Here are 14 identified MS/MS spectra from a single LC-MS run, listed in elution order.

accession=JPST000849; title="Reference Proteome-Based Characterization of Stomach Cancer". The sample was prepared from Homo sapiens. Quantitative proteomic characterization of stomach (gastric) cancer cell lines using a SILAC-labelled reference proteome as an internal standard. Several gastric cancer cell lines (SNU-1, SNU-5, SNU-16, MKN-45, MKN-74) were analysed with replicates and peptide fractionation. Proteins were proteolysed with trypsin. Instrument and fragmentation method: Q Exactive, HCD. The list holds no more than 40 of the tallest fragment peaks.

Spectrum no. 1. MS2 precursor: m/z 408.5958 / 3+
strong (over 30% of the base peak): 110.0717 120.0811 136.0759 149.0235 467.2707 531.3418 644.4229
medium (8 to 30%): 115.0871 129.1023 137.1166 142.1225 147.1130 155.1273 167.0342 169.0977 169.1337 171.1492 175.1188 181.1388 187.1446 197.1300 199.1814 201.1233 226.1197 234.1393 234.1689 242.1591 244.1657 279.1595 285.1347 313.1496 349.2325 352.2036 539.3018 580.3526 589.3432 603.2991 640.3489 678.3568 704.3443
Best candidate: K[+8.0142]PTPVLLPQSK[+8.0142] [99%]
Mass error: +2.9 ppm
Organism: Homo sapiens
Measured neutral mass: 1222.766 Da
Peak annotations: 155.1273 [y(1)]; 242.1591 [y(2)]; 467.2707 [y(4)]; 234.1393 [y(4)++]; 580.3526 [y(5)]; 234.1689 [b(2)]; 531.3418 [b(5)]; 644.4229 [b(6)]; 137.1166 [y(1)-H2O]; 352.2036 [y(3)-H2O]; 313.1496 [int PQS]

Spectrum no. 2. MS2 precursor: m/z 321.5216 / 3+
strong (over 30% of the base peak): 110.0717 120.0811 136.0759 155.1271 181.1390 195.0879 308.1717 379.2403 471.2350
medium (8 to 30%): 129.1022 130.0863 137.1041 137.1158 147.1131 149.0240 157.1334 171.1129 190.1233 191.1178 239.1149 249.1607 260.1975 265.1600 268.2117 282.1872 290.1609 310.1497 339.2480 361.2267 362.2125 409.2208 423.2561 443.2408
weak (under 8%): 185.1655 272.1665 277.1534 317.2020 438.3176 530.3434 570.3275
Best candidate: HGLYLPTR[+6.0201] [99%]
Mass error: -1.1 ppm
Organism: Homo sapiens
Measured neutral mass: 961.543 Da
Peak annotations: 181.1390 [y(1)]; 282.1872 [y(2)]; 379.2403 [y(3)]; 190.1233 [y(3)++]; 195.0879 [b(2)]; 308.1717 [b(3)]; 471.2350 [b(4)]; 265.1600 [y(2)-NH3]; 361.2267 [y(3)-H2O]; 362.2125 [y(3)-NH3]; 290.1609 [b(3)-H2O]; 443.2408 [a(4)]; 171.1129 [int GL]; 249.1607 [int LY-CO]; 277.1534 [int LY]; 110.0717 [Imm-H]; 136.0759 [Imm-Y]

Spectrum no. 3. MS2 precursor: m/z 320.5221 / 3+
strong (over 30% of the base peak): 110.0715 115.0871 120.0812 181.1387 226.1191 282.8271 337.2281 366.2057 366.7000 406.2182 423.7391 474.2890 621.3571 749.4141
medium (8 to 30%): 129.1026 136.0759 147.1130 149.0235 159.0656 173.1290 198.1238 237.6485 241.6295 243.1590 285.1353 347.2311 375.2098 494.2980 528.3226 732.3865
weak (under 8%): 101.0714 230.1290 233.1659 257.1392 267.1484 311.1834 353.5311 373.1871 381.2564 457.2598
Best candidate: LPQFHGVR[+6.0201] [99%]
Mass error: +0.1 ppm
Organism: Homo sapiens
Measured neutral mass: 958.544 Da
Peak annotations: 181.1387 [y(1)]; 337.2281 [y(3)]; 474.2890 [y(4)]; 237.6485 [y(4)++]; 621.3571 [y(5)]; 311.1834 [y(5)++]; 749.4141 [y(6)]; 375.2098 [y(6)++]; 423.7391 [y(7)++]; 282.8271 [y(7)+++]; 457.2598 [y(4)-NH3]; 732.3865 [y(6)-NH3]; 366.7000 [y(6)-NH3++]; 198.1238 [int PQ-CO]; 226.1191 [int PQ]; 257.1392 [int FH-CO]; 285.1353 [int FH]; 373.1871 [int PQF]; 101.0714 [Imm-Q]; 110.0715 [Imm-H]; 120.0812 [Imm-F]

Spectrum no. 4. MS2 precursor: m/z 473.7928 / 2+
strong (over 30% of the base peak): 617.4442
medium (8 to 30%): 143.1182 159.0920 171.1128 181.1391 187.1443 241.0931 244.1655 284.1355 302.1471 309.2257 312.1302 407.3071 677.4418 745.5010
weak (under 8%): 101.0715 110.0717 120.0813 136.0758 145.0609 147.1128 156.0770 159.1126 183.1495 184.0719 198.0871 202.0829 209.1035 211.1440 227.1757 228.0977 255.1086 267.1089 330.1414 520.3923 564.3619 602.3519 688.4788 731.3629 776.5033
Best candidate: GGSGAPILLR[+6.0201] [99%]
Mass error: +0.8 ppm
Organism: Homo sapiens
Measured neutral mass: 945.571 Da
Peak annotations: 181.1391 [y(1)]; 407.3071 [y(3)]; 520.3923 [y(4)]; 617.4442 [y(5)]; 309.2257 [y(5)++]; 688.4788 [y(6)]; 745.5010 [y(7)]; 202.0829 [b(3)]; 330.1414 [b(5)]; 184.0719 [b(3)-H2O]; 241.0931 [b(4)-H2O]; 312.1302 [b(5)-H2O]; 302.1471 [a(5)]; 145.0609 [int GS]; 183.1495 [int PI-CO]; 211.1440 [int PI]; 227.1757 [int IL]

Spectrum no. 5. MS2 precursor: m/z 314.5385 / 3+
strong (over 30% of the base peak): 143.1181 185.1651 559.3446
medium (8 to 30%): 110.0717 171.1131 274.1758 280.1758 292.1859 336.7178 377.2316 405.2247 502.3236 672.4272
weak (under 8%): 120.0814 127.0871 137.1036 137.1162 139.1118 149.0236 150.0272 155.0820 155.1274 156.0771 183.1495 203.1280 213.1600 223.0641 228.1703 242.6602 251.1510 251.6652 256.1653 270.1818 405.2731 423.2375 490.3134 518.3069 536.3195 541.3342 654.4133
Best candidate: GLVLGPIHK[+8.0142] [99%]
Mass error: -1.3 ppm
Organism: Homo sapiens
Measured neutral mass: 940.594 Da
Peak annotations: 155.1274 [y(1)]; 292.1859 [y(2)]; 405.2731 [y(3)]; 502.3236 [y(4)]; 251.6652 [y(4)++]; 559.3446 [y(5)]; 280.1758 [y(5)++]; 672.4272 [y(6)]; 336.7178 [y(6)++]; 171.1131 [b(2)]; 270.1818 [b(3)]; 137.1162 [y(1)-H2O]; 274.1758 [y(2)-H2O]; 143.1181 [a(2)]; 127.0871 [int GP-CO]; 155.0820 [int GP]; 185.1651 [int LV-CO]; 213.1600 [int LV]; 251.1510 [int IH]; 405.2247 [int GPIH]; 110.0717 [Imm-H]

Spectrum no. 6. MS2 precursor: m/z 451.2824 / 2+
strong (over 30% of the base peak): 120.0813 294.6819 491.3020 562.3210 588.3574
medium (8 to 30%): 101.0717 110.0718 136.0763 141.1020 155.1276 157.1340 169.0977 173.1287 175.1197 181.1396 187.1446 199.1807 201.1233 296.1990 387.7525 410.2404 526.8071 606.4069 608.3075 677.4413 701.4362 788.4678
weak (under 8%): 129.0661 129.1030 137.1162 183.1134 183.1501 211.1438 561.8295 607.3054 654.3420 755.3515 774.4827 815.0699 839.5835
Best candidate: LSLPPNVR[+6.0201] [99%]
Mass error: +1.6 ppm
Organism: Homo sapiens
Measured neutral mass: 900.550 Da
Peak annotations: 181.1396 [y(1)]; 491.3020 [y(4)]; 588.3574 [y(5)]; 294.6819 [y(5)++]; 701.4362 [y(6)]; 788.4678 [y(7)]; 201.1233 [b(2)]; 183.1134 [b(2)-H2O]; 296.1990 [b(3)-H2O]; 173.1287 [a(2)]; 183.1501 [int LP-CO]; 211.1438 [int LP]

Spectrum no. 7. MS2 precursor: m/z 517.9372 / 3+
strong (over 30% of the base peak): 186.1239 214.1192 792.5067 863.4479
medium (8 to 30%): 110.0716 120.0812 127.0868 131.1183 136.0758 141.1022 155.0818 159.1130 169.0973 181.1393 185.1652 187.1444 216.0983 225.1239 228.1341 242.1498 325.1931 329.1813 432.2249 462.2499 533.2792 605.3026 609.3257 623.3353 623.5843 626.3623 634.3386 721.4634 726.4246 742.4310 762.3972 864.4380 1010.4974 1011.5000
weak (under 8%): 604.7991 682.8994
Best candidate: NVINTFTQTAHSGR[+6.0201] [99%]
Mass error: +0.1 ppm
Organism: Homo sapiens
Measured neutral mass: 1550.790 Da
Peak annotations: 181.1393 [y(1)]; 325.1931 [y(3)]; 462.2499 [y(4)]; 634.3386 [y(6)]; 762.3972 [y(7)]; 863.4479 [y(8)]; 432.2249 [y(8)++]; 214.1192 [b(2)]; 604.7991 [y(11)-NH3++]; 605.3026 [b(11)-H2O++]; 186.1239 [a(2)]; 216.0983 [int NT]; 228.1341 [int IN]; 329.1813 [int INT]; 110.0716 [Imm-H]; 120.0812 [Imm-F]

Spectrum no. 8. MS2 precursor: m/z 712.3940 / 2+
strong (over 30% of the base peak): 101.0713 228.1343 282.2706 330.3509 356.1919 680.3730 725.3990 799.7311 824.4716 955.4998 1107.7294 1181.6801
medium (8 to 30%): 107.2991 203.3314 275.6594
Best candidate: LNQIMVGTGNGLAK[+8.0142] [90%]
Mass error: -0.7 ppm
Organism: Homo sapiens
Measured neutral mass: 1422.773 Da
Peak annotations: 725.3990 [y(8)]; 824.4716 [y(9)]; 955.4998 [y(10)]; 228.1343 [b(2)]; 356.1919 [b(3)]; 101.0713 [Imm-Q]

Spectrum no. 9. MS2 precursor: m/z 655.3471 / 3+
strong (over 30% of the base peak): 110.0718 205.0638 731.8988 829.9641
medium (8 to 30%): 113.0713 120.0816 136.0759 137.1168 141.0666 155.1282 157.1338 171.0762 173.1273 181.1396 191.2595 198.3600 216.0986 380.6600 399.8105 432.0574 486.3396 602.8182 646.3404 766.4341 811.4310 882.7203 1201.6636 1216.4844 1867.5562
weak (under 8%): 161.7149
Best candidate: M[+15.9949]GTPVPR[+6.0201]PPQDMGQIGVR[+6.0201] [90%]
Mass error: +1.2 ppm
Organism: Homo sapiens
Measured neutral mass: 1963.019 Da
Peak annotations: 181.1396 [y(1)]; 766.4341 [y(7)]; 731.8988 [y(13)++]; 829.9641 [y(15)++]; 205.0638 [b(2)]; 141.0666 [b(2)-CH4SO]

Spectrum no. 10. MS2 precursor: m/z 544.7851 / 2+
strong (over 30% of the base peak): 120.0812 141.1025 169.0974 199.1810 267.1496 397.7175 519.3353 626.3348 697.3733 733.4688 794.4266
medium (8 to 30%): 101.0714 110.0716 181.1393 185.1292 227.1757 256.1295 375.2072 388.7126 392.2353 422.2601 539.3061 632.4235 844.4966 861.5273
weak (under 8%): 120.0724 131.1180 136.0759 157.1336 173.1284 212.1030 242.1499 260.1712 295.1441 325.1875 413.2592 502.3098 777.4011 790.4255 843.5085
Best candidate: FFPASFPNR[+6.0201] [99%]
Mass error: +0.9 ppm
Organism: Homo sapiens
Measured neutral mass: 1087.556 Da
Peak annotations: 181.1393 [y(1)]; 392.2353 [y(3)]; 539.3061 [y(4)]; 626.3348 [y(5)]; 697.3733 [y(6)]; 794.4266 [y(7)]; 397.7175 [y(7)++]; 295.1441 [b(2)]; 375.2072 [y(3)-NH3]; 777.4011 [y(7)-NH3]; 388.7126 [y(7)-H2O++]; 267.1496 [a(2)]; 141.1025 [int PA-CO]; 169.0974 [int PA]; 212.1030 [int PN]; 256.1295 [int PAS]; 120.0812 [Imm-F]

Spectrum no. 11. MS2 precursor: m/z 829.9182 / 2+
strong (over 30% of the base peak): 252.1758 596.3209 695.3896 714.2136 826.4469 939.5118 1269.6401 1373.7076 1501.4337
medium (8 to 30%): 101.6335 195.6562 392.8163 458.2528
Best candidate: GTGSSSSGVLMVGPNFR[+6.0201] [90%]
Mass error: +1.8 ppm
Organism: Homo sapiens
Measured neutral mass: 1657.822 Da
Peak annotations: 596.3209 [y(5)]; 695.3896 [y(6)]; 826.4469 [y(7)]; 939.5118 [y(8)]

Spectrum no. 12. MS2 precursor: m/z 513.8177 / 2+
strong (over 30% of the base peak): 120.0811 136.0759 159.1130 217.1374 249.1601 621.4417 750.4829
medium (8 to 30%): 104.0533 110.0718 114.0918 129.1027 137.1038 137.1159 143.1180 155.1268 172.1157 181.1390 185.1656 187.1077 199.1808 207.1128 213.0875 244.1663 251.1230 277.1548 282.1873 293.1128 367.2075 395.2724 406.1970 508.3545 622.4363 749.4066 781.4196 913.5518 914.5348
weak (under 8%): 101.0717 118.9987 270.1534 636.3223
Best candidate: LYELIITR[+6.0201] [99%]
Mass error: -0.8 ppm
Organism: Homo sapiens
Measured neutral mass: 1025.621 Da
Peak annotations: 181.1390 [y(1)]; 282.1873 [y(2)]; 395.2724 [y(3)]; 508.3545 [y(4)]; 621.4417 [y(5)]; 750.4829 [y(6)]; 913.5518 [y(7)]; 277.1548 [b(2)]; 406.1970 [b(3)]; 249.1601 [a(2)]; 293.1128 [int YE]; 136.0759 [Imm-Y]

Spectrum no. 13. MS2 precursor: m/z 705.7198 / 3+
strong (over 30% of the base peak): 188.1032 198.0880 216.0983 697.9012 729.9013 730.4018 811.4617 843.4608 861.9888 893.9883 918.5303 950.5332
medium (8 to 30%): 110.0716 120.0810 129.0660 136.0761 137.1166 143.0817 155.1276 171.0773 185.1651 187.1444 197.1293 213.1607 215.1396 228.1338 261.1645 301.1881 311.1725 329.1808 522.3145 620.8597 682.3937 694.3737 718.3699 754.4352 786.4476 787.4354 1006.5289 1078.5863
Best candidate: NTLTNIAM[+15.9949]R[+6.0201]PGLEGYALPR[+6.0201] [99%]
Mass error: +1.4 ppm
Organism: Homo sapiens
Measured neutral mass: 2114.138 Da
Peak annotations: 682.3937 [y(6)]; 1078.5863 [y(10)]; 620.8597 [y(11)++]; 694.3737 [y(12)++]; 729.9013 [y(13)++]; 786.4476 [y(14)++]; 843.4608 [y(15)++]; 893.9883 [y(16)++]; 950.5332 [y(17)++]; 216.0983 [b(2)]; 329.1808 [b(3)]; 261.1645 [y(2)-NH3]; 697.9012 [y(13)-CH4SO++]; 754.4352 [y(14)-CH4SO++]; 811.4617 [y(15)-CH4SO++]; 861.9888 [y(16)-CH4SO++]; 918.5303 [y(17)-CH4SO++]; 198.0880 [b(2)-H2O]; 311.1725 [b(3)-H2O]; 188.1032 [a(2)]; 301.1881 [a(3)]; 187.1444 [int TL-CO]; 197.1293 [int TL-H2O]; 215.1396 [int TL]; 228.1338 [int NI]; 136.0761 [Imm-Y]; 730.4018 [y(13)++ iso1]

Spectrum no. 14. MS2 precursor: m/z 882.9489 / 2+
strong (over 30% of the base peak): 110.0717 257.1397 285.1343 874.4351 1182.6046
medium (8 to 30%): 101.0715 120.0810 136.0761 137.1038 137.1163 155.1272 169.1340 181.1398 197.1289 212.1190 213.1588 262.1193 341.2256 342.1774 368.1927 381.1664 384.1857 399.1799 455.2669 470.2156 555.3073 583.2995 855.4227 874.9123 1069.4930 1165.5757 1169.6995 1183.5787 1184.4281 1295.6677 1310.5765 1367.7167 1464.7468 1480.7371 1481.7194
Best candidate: HFNALGGWGELQNSVK[+8.0142] [99%]
Mass error: -0.1 ppm
Organism: Homo sapiens
Measured neutral mass: 1763.883 Da
Peak annotations: 155.1272 [y(1)]; 341.2256 [y(3)]; 455.2669 [y(4)]; 1182.6046 [y(11)]; 1295.6677 [y(12)]; 1480.7371 [y(14)]; 285.1343 [b(2)]; 399.1799 [b(3)]; 470.2156 [b(4)]; 583.2995 [b(5)]; 1069.4930 [b(10)]; 137.1163 [y(1)-H2O]; 1165.5757 [y(11)-NH3]; 381.1664 [b(3)-H2O]; 257.1397 [a(2)]; 555.3073 [a(5)]; 874.4351 [prec-NH3++]; 262.1193 [int FN]; 101.0715 [Imm-Q]; 110.0717 [Imm-H]; 120.0810 [Imm-F]